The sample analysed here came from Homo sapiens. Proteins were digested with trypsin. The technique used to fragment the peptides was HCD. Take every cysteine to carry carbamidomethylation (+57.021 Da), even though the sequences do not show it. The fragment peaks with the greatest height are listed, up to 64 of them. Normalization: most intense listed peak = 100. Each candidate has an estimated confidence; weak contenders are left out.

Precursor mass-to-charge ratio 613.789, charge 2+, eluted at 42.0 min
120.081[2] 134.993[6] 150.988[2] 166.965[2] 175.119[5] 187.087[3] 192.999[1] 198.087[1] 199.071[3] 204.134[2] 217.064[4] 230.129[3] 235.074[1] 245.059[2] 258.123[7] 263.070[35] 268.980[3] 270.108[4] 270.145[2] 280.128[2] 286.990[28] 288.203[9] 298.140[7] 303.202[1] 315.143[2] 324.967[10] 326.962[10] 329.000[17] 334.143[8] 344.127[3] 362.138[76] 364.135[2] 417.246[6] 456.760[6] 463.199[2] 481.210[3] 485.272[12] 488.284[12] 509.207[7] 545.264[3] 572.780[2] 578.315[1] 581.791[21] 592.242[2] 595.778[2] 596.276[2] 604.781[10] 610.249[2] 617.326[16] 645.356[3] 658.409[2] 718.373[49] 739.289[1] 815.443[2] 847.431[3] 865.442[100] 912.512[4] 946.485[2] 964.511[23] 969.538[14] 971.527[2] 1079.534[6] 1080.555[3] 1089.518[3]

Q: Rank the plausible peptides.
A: M[+15.9949]DVFTEAELR
Estimated confidence: 99%

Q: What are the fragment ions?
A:
- 120.081: imm(F)
- 175.119: y_1+
- 199.071: b_2-CH4SO+
- 235.074: a_2+
- 245.059: b_2-H2O+
- 263.070: b_2+
- 288.203: y_2+
- 298.140: b_3-CH4SO+
- 334.143: a_3+
- 344.127: b_3-H2O+
- 362.138: b_3+
- 417.246: y_3+
- 481.210: a_4+
- 488.284: y_4+
- 509.207: b_4+
- 581.791: precursor-CH4SO++
- 592.242: b_5-H2O+
- 604.781: precursor-H2O++
- 610.249: b_5+
- 617.326: y_5+
- 718.373: y_6+
- 847.431: y_7-H2O+
- 865.442: y_7+
- 964.511: y_8+
- 1079.534: y_9+

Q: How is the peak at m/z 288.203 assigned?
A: Peak at m/z 288.203, assigned y_2+: the last 2 residues (LR), charge 1+.

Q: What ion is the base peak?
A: The identity of the m/z 865.442 peak is y_7+: the last 7 residues (FTEAELR), charge 1+.

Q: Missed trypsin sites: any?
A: Missed sites: 0.

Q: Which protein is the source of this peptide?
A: Conserved oligomeric Golgi complex subunit 8 (COG8, Q96MW5), residues 235 to 244.